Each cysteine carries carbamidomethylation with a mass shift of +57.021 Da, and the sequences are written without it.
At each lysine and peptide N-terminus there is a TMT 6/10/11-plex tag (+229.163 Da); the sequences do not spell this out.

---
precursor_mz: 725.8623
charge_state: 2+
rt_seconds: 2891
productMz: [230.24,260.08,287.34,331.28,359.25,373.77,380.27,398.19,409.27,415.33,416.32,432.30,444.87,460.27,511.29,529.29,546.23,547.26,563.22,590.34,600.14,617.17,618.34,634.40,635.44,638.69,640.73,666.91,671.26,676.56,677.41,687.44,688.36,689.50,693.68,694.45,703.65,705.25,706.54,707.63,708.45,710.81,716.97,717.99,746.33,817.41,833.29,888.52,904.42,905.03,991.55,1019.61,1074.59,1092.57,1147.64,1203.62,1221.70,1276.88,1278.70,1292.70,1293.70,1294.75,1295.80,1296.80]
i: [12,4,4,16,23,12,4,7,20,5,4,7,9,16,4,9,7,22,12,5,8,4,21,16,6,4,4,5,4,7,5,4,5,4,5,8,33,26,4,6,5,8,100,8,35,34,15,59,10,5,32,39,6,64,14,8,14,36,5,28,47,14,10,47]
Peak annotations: precursor-H2O++ (716.97), y10 (1092.57), b7 (888.52), b8 (1019.61), b5 (746.33), b6 (817.41), y9 (991.55), y6 (705.25), b1 (359.25), b3 (547.26), b4 (618.34), b2 (460.27), a1 (331.28), y5 (634.40), y7 (833.29), b9 (1147.64), y4 (563.22), y8 (904.42), b3-H2O (529.29), y4-NH3 (546.23), y5 13C (635.44), y10-H2O (1074.59), a4 (590.34), y6-NH3 (688.36), y3-NH3 (415.33), y5-NH3 (617.17), y6-H2O (687.44)
Sequence: ETSAQAAMQER
ID confidence: confident
Other possibilities: n/a
Mods: only the fixed ones
Chemical formula: C55[13C]4H100N17[15N]O22S
Mass error: +1.1 ppm
Matched intensity: 59%
Backbone bonds with an ion: 9 of 10
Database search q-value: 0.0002
Species: Paratrimastix pyriformis
Order taken from the database: E10-R11

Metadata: Taxonomy: Paratrimastix pyriformis. Recorded for this sample: material: cells; tmt channels: differential centrifugation subcellular fractions (LOPIT). enzyme=trypsin. Setup: Orbitrap Fusion, CID. MS2 resolution: low (0.5 m/z tolerance).